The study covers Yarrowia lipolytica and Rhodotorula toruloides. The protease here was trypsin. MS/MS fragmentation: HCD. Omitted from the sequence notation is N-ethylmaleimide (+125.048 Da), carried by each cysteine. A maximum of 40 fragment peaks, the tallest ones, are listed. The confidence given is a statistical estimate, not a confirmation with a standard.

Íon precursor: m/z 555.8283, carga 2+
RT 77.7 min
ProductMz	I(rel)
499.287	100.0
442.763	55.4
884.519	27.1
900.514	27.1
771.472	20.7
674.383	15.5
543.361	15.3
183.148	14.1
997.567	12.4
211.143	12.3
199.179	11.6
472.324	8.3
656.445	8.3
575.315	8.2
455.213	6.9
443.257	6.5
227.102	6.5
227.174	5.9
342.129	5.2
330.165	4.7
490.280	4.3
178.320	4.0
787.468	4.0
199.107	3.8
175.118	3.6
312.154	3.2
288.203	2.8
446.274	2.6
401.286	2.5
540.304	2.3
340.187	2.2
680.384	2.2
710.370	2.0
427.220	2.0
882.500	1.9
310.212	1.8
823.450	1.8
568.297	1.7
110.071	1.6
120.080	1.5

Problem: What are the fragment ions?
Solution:
175.118 → y1
288.203 → y2
401.286 → y3
472.324 → y4
543.361 → y5
656.445 → y6
771.472 → y7
900.514 → y8
997.567 → y9
499.287 → y9++
211.143 → b2
340.187 → b3
455.213 → b4
568.297 → b5
710.370 → b7
823.450 → b8
882.500 → y8-H2O
490.280 → y9-H2O++
183.148 → a2
427.220 → a4
540.304 → a5
199.107 → internal PE-CO
227.102 → internal PE
342.129 → internal PED

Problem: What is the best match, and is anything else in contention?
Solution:
#1 LPEDLAAILR 0.99
Apparently also in the isolation window: ILPLVEAISR, 2+, precursor 555.85. Ions: b2 227.174, y4 446.274, y5 575.315, y6 674.383, y7 787.468, y8 884.519